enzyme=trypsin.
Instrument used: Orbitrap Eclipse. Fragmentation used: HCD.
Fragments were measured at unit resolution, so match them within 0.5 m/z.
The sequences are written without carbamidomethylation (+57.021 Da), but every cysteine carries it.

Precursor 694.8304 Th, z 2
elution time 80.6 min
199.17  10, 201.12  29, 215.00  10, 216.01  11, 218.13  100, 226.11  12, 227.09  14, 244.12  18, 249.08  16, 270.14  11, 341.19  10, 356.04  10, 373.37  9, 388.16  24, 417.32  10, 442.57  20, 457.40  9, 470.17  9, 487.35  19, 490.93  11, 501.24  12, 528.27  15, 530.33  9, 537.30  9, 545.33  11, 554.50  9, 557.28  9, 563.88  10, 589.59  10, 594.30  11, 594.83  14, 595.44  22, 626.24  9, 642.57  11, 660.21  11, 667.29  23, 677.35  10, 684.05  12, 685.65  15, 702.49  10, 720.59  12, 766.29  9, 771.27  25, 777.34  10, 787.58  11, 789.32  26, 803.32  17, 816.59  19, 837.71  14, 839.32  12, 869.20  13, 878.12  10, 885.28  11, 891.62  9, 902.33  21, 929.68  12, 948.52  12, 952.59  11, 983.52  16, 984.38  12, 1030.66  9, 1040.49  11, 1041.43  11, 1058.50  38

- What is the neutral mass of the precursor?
  Neutral mass: 1387.646 Da; formula: (m/z − 1.00728) × 2.

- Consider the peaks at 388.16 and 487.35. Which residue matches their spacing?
  Delta = 99.19; match: valine (V) (residue mass 99.07).

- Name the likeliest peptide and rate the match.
  NEEDATELVGLAQ
Probability: 0.99
Not ruled out: none found

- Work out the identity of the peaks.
  201.12: y2-NH3 | 218.13: y2 | 226.11: b2-H2O | 227.09: b2-NH3 | 244.12: b2 | 356.04: b3-NH3 | 388.16: y4 | 470.17: b4-H2O | 487.35: y5 | 660.21: b6 | 771.27: b7-H2O | 789.32: b7 | 902.33: b8 | 983.52: b9-H2O | 984.38: b9-H2O 13C | 1040.49: b10-H2O | 1058.50: b10

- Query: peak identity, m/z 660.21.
  That peak, m/z 660.21, is b6: the first 6 residues (NEEDAT), charge 1+.

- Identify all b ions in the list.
  b2, b6, b7, b8 and b10.

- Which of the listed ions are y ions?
  y2, y4 and y5.